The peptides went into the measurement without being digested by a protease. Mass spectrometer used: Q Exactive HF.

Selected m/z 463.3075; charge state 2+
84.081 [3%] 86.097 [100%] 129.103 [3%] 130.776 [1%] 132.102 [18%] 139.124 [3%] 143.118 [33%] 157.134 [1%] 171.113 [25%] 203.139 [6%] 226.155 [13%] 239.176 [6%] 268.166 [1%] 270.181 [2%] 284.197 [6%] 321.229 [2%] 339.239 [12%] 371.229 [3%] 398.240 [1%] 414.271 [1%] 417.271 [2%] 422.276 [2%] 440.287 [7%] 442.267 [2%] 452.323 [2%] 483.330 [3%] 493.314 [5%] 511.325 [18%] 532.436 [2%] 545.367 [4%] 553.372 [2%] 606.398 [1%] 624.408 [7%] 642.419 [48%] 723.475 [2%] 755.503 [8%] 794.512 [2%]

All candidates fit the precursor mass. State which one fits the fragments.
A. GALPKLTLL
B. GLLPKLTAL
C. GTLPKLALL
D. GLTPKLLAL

B (GLLPKLTAL). How many b and y ions does each candidate match? 2 for A, 10 for B, 2 for C and 6 for D.

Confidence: 99%
Peak annotations:
imm(L/I) 86.097
y6 642.419
a2 143.118
b2 171.113
internal PKLTA 511.325
y1 132.102
internal PK 226.155
internal LPK 339.239
y7 755.503
internal PKLT 440.287
y6-H2O 624.408
y2 203.139
b3 284.197
y5 545.367
imm(K-NH3) 84.081
internal LLPK 452.323
b8 794.512
y4 417.271
b7 723.475
internal KLTA 414.271